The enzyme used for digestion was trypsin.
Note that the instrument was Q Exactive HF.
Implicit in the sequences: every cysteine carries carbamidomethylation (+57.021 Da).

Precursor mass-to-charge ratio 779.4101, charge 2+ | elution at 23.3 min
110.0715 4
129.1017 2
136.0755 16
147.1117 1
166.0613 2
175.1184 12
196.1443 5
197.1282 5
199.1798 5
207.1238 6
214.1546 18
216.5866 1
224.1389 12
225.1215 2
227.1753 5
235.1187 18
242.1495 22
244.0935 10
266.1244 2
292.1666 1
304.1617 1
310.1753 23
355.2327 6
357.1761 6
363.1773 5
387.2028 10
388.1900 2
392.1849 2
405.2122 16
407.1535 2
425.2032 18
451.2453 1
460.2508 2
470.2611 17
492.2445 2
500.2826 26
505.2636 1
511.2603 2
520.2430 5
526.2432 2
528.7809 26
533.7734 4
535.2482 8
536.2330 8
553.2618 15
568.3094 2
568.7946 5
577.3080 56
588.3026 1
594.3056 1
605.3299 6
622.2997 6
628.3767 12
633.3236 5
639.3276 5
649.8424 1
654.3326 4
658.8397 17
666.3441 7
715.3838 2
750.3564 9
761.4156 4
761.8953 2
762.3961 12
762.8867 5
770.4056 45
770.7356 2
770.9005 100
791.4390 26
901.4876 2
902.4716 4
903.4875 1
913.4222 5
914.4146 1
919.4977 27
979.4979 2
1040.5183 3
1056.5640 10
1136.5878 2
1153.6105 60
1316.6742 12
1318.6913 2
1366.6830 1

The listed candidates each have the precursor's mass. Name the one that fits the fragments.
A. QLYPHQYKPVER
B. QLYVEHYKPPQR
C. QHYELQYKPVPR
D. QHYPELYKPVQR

Chosen: A (QLYPHQYKPVER). b and y ions matched to peaks: 17 for A, 9 for B, 4 for C and 4 for D.

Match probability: 99%
Ions assigned:
  110.0715 immonium H
  136.0755 immonium Y
  175.1184 y1
  197.1282 int(PV)
  207.1238 int(PH-CO)
  214.1546 a2
  224.1389 b2-H2O
  225.1215 b2-NH3
  235.1187 int(PH)
  242.1495 b2
  266.1244 int(HQ)
  292.1666 int(YK)
  304.1617 y2
  363.1773 int(PHQ)
  387.2028 b3-H2O
  388.1900 b3-NH3
  405.2122 b3
  451.2453 y7-H2O^2+
  460.2508 y7^2+
  500.2826 y4
  526.2432 int(YPHQ)
  528.7809 y8^2+
  568.7946 y9-NH3^2+
  577.3080 y9^2+
  622.2997 b5-NH3
  628.3767 y5
  639.3276 b5
  654.3326 int(PHQYK)
  658.8397 y10^2+
  715.3838 y11^2+
  750.3564 b6-NH3
  770.4056 prec-H2O^2+
  770.9005 prec-NH3^2+
  791.4390 y6
  901.4876 y7-H2O
  902.4716 y7-NH3
  913.4222 b7-NH3
  919.4977 y7
  1056.5640 y8
  1136.5878 y9-NH3
  1153.6105 y9
  1316.6742 y10
  1366.6830 b11-NH3